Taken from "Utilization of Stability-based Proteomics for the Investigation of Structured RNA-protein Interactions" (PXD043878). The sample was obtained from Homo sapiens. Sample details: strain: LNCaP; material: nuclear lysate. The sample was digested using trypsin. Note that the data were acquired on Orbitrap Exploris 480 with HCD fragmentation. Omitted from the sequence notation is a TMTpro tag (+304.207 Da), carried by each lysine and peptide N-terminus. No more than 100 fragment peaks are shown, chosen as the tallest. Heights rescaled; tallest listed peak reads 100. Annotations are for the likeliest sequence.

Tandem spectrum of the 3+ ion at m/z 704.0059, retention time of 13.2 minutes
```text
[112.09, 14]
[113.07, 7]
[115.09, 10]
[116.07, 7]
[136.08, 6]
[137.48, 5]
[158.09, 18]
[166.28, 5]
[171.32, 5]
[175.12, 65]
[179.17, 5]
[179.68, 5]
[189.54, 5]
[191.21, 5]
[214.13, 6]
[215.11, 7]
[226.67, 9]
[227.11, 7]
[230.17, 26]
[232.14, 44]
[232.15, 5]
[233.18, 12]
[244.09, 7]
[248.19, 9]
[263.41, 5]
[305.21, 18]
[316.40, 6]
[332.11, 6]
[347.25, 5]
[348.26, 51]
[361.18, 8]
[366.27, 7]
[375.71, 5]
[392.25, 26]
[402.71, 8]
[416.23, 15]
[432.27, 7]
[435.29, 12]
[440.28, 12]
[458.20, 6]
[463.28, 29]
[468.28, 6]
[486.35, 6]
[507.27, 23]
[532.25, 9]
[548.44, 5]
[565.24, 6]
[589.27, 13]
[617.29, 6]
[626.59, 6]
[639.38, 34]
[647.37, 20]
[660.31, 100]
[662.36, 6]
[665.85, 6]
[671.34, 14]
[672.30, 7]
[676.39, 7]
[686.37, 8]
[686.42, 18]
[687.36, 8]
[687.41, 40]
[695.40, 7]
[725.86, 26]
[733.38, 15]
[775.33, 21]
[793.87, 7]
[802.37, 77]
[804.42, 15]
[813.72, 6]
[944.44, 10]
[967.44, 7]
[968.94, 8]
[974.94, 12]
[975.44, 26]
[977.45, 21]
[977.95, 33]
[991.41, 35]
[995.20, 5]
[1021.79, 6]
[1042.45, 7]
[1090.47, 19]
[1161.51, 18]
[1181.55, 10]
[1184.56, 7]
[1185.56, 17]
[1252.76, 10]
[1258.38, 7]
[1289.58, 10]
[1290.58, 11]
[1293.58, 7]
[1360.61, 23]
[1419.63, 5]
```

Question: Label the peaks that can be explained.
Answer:
m/z 175.12: y1 +R
m/z 232.14: y2 +G
m/z 361.18: y3 +E
m/z 532.25: y5 +GN
m/z 589.27: y6 +G
m/z 660.31: y7 +A
m/z 775.33: y8 +D
m/z 991.41: y10 +SE
m/z 1090.47: y11 +V
m/z 1161.51: y12 +A
m/z 1289.58: y13 +Q
m/z 1360.61: y14 +A
m/z 802.37: y16^2+ +SR
m/z 392.25: b1 +S
m/z 507.27: b2 +D
m/z 375.71: b4^2+ +SR
m/z 725.86: b11^2+
m/z 158.09: y1-NH3
m/z 214.13: y2-H2O
m/z 215.11: y2-NH3
m/z 458.20: y4-NH3
m/z 672.30: y14-NH3^2+
m/z 793.87: y16-NH3^2+
m/z 733.38: b4-NH3
m/z 804.42: b5-NH3
m/z 402.71: b5-NH3^2+
m/z 244.09: int(NE)
m/z 332.11: int(SED)
m/z 112.09: immonium R-NH3
m/z 305.21: intact tag
m/z 1290.58: y13 M+1

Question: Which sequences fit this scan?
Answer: SDSRAQAVSEDAGGNEGR (99%)

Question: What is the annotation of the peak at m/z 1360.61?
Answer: Assignment for m/z 1360.61: y14, i.e. the last 14 residues (AQAVSEDAGGNEGR), charge 1+.

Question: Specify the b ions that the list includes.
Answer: b1, b2, b4 and b11.

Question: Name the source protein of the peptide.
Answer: Eukaryotic translation initiation factor 3 subunit B (EIF3B, P55884), residues 117 to 134.